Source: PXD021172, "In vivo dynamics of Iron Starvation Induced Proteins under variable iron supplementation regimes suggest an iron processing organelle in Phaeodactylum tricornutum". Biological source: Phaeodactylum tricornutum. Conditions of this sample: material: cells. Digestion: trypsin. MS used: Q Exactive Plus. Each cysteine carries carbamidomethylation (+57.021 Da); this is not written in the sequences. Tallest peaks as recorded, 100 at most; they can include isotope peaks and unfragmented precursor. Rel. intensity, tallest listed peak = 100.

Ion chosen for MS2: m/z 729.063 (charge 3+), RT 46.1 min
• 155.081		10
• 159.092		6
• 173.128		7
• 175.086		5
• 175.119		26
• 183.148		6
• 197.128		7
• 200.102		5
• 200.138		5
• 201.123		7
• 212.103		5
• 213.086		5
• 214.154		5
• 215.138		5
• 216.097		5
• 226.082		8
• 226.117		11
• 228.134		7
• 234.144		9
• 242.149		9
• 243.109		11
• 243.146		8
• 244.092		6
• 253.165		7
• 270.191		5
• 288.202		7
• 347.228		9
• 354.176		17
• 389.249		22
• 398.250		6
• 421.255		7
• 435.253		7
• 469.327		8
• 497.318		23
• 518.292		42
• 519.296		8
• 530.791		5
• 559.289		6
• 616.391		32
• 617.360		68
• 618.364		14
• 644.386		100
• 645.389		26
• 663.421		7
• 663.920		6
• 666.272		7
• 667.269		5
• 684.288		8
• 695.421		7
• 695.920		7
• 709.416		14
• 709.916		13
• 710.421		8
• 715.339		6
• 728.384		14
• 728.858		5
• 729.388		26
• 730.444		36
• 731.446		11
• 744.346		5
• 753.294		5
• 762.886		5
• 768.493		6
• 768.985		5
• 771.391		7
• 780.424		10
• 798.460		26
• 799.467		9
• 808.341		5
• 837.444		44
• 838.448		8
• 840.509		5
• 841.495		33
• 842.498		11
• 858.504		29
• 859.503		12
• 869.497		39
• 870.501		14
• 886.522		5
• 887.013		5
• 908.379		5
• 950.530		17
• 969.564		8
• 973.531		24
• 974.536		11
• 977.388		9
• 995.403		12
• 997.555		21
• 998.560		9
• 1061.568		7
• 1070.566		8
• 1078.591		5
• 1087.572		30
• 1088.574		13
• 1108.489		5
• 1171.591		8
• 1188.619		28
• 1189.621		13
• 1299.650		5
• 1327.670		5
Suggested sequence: IRQVFPGAQTNDQLVETIR
Certainty: very high, 99%
Alternatives: none found
Modified residues: none
Molecular formula: C95H157N29O30
Theoretical neutral mass: 2184.1651 Da
Share of listed intensity explained: 62%
Cleavages seen: 15 of 18
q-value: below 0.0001
From protein: Limiting CO2-inducible protein B/C beta carbonyic anhydrase domain-containing protein (pt32401, A0A173M023)
Taxon: Phaeodactylum tricornutum
Neutral mass: 2184.167 Da
Annotation: y1 = 175.119 | y2 = 288.202 | y3 = 389.249 | y4 = 518.292 | y5 = 617.360 | y7 = 858.504 | y8 = 973.531 | y9 = 1087.572 | y10 = 1188.619 | y14++ = 771.391 | b2 = 270.191 | b3 = 398.250 | b4 = 497.318 | b5 = 644.386 | b7 = 798.460 | b8 = 869.497 | b8++ = 435.253 | b9 = 997.555 | b12 = 1327.670 | y10-NH3 = 1171.591 | y11-NH3 = 1299.650 | y14-NH3++ = 762.886 | b2-NH3 = 253.165 | a4 = 469.327 | a5 = 616.391 | a9 = 969.564 | internal-PG = 155.081 | internal-TI-H2O = 197.128 | internal-AQ = 200.102 | internal-QV-CO = 200.138 | internal-QL-CO = 214.154 | internal-TI = 215.138 | internal-TN = 216.097 | internal-PGA = 226.117 | internal-QV = 228.134 | internal-QL = 242.149 | internal-DQ = 244.092 | internal-PGAQ = 354.176 | y4 M+1 = 519.296 | y5 M+1 = 618.364 | b5 M+1 = 645.389 | b7 M+1 = 799.467 | y7 M+1 = 859.503 | b8 M+1 = 870.501 | y8 M+1 = 974.536 | b9 M+1 = 998.560 | y9 M+1 = 1088.574 | y10 M+1 = 1189.621
Another precursor seems to contribute: NQSKDGYDSIQIGYGNVLSK [z=3] - y2 = 234.144 | b2 = 243.109 | y3 = 347.228 | y7 = 780.424 | y8 = 837.444 | y9 = 950.530 | b9 = 995.403 | y10 = 1078.591 | b10 = 1108.489